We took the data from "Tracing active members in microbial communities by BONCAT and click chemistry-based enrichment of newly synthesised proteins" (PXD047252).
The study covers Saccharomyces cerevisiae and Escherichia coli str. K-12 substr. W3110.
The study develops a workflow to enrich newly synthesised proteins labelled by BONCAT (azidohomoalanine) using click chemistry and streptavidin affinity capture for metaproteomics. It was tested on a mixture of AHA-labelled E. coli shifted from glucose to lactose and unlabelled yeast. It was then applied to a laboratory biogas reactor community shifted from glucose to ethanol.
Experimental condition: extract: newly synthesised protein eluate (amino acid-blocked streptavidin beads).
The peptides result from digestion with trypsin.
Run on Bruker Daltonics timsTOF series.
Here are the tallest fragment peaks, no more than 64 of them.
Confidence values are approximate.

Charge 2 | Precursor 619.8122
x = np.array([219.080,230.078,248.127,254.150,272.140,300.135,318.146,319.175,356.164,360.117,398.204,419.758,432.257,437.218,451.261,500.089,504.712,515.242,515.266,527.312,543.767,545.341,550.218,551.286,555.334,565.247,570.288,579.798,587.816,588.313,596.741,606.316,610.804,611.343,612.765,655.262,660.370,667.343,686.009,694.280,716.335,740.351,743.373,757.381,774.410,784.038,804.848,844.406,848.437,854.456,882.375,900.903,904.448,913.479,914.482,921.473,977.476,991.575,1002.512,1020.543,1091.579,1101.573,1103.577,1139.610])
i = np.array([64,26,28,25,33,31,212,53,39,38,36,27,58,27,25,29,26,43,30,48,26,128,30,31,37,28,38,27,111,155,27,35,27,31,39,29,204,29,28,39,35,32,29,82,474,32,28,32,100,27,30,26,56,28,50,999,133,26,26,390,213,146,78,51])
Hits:
- M(ox)AVFNDILGSR (very strong)
Molecular formula: C53H87N15O17S
Monoisotopic mass: 1237.6125 Da
Mass error: -2.1 ppm
Organism: Escherichia coli
Observed mass: 1237.610 Da
Specificity: one end was not made by the enzyme
Residues the ladder does not order: S10-R11
Explained peaks: 319.175: y3 | 432.257: y4 | 545.341: y5 | 660.370: y6 | 774.410: y7 | 921.473: y8 | 1020.543: y9 | 1091.579: y10 | 219.080: b2 | 318.146: b3 | 694.280: b6 | 977.476: b9 | 757.381: y7-NH3 | 904.448: y8-NH3 | 254.150: b3-CH4SO | 300.135: b3-H2O | 743.373: b7-CH4SO | 913.479: b9-CH4SO | 587.816: p-CH4SO++ | 610.804: p-H2O++ | 230.078: int. ND | 588.313: p-CH4SO++ 13C